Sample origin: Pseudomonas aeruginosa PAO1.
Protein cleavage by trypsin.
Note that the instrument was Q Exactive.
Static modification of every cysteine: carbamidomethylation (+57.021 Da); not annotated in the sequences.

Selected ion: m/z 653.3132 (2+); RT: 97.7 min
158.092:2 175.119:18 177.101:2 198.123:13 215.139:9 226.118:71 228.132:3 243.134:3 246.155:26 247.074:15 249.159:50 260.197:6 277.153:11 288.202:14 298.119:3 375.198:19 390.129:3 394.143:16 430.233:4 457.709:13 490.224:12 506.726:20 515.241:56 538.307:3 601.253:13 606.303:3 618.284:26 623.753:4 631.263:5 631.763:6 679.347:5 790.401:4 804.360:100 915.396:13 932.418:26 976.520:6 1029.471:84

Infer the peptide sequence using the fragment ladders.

A neutral mass of 1304.612 Da follows from the precursor at m/z 653.3132 with charge 2+.

The y ions, taken from the C-terminus, build up from water plus a proton (19.018):
y1 175.119: +156.101 = R
y2 246.155: +71.036 = A
y3 375.198: +129.043 = E
y4 490.224: +115.026 = D
y5 618.284: +128.060 = Q
y6 804.360: +186.076 = W
y7 932.418: +128.058 = Q
y8 1029.471: +97.053 = P
Gap between the last y ion and the whole peptide (MH+): 276.15 = a gap that may be L/I + Y (this step gives no order)

These steps get as far as [276.15]PQWQDEAR, leaving the gaps open.

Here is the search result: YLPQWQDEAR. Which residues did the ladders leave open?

- YL: calculated 276.147, observed 276.15
The whole peptide comes to 1304.615 Da, against 1304.612 measured.

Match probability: 99%
Interpreted peaks: y1-NH3 158.09 | y1 175.12 | int(PQ-CO) 198.12 | int(PQ) 226.12 | y2 246.16 | a2 249.16 | b2 277.15 | y3 375.20 | y7-H2O++ 457.71 | y4 490.22 | y8-NH3++ 506.73 | y8++ 515.24 | y5-NH3 601.25 | y5 618.28 | y6 804.36 | y7-NH3 915.40 | y7 932.42 | y8 1029.47